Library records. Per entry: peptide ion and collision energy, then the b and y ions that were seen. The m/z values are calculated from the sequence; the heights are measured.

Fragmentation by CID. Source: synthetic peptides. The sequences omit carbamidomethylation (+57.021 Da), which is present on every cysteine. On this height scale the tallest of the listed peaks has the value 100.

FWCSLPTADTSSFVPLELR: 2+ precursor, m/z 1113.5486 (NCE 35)
334.155(1) b2
417.246(1) y3
494.186(2) b3
524.295(1) y9^2+
530.330(1) y4
581.218(1) b4
627.382(56) y5
632.333(1) y11^2+
667.851(1) y12^2+
694.302(7) b5
718.375(2) y13^2+
726.451(9) y6
766.901(2) y14^2+
791.354(1) b6
823.443(1) y15^2+
866.959(1) y16^2+
873.519(3) y7
892.402(2) b7
946.975(4) y17^2+
960.551(6) y8
963.439(4) b8
1047.583(7) y9
1078.466(4) b9
1148.631(6) y10
1179.514(2) b10
1263.658(14) y11
1266.546(3) b11
1334.695(6) y12
1353.578(1) b12
1435.743(2) y13
1500.646(4) b13
1532.796(100) y14
1599.715(25) b14
1645.880(3) y15
1696.768(1) b15
1732.912(4) y16
1809.852(2) b16
1892.942(1) y17
1938.894(2) b17

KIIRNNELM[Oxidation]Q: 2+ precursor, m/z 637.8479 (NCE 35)
242.186(2) b2
294.112(21) y2
313.211(1) b5^2+
355.270(2) b3
370.232(1) b6^2+
407.196(10) y3
434.754(2) b7^2+
491.296(13) b8^2+
511.371(9) b4
517.258(2) y8^2+
536.238(2) y4
564.813(100) b9^2+
573.800(19) y9^2+
625.414(7) b5
650.281(1) y5
739.457(9) b6
764.324(3) y6
868.500(30) b7
920.425(14) y7
981.584(54) b8
1033.510(24) y8
1128.619(28) b9
1146.594(17) y9

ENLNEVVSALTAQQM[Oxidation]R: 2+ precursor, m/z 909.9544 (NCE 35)
322.154(4) y2
357.177(1) b3
450.213(18) y3
471.220(2) b4
511.258(1) y9^2+
578.271(55) y4
600.262(6) b5
610.327(1) y11^2+
649.309(52) y5
674.848(1) y12^2+
699.331(13) b6
750.356(88) y6
798.399(26) b7
845.433(3) y15^2+
863.440(54) y7
885.431(8) b8
934.477(28) y8
956.468(13) b9
1021.510(100) y9
1069.552(32) b10
1120.578(48) y10
1170.600(18) b11
1219.646(18) y11
1241.637(12) b12
1348.689(5) y12
1369.696(11) b13
1462.732(4) y13
1497.754(6) b14
1575.816(1) y14
1644.790(4) b15

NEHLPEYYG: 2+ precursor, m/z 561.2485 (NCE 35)
239.103(13) y2
244.093(1) b2
247.622(1) b4^2+
296.148(1) b5^2+
381.152(1) b3
402.166(4) y3
439.706(1) y7^2+
442.201(6) b7^2+
494.236(5) b4
504.227(1) y8^2+
523.733(100) b8^2+
531.209(1) y4
591.289(1) b5
628.261(4) y5
720.331(8) b6
741.345(1) y6
878.404(1) y7
883.394(44) b7
1007.447(1) y8
1046.458(1) b8

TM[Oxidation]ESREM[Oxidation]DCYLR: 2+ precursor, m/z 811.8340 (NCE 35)
249.090(1) b2
288.203(1) y2
437.183(1) y6^2+
451.266(1) y3
506.689(1) b8^2+
579.755(2) y8^2+
586.704(1) b9^2+
611.297(100) y4
621.266(2) b5
623.271(22) y9^2+
726.324(5) y5
750.309(7) b6
761.310(1) y11^2+
873.359(3) y6
897.344(1) b7
1002.402(2) y7
1012.371(45) b8
1172.402(1) b9
1335.465(1) b10
1448.549(2) b11

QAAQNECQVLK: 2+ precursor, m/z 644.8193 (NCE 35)
200.103(18) b2
260.197(26) y2
271.140(10) b3
359.265(26) y3
399.199(7) b4
445.724(2) y7^2+
487.324(20) y4
509.753(18) y8^2+
513.242(7) b5
545.271(38) y9^2+
580.790(24) y10^2+
647.354(1) y5
776.397(51) y6
802.315(5) b7
890.440(100) y7
930.373(5) b8
1018.499(18) y8
1029.442(9) b9
1089.536(40) y9
1142.526(25) b10
1160.573(8) y10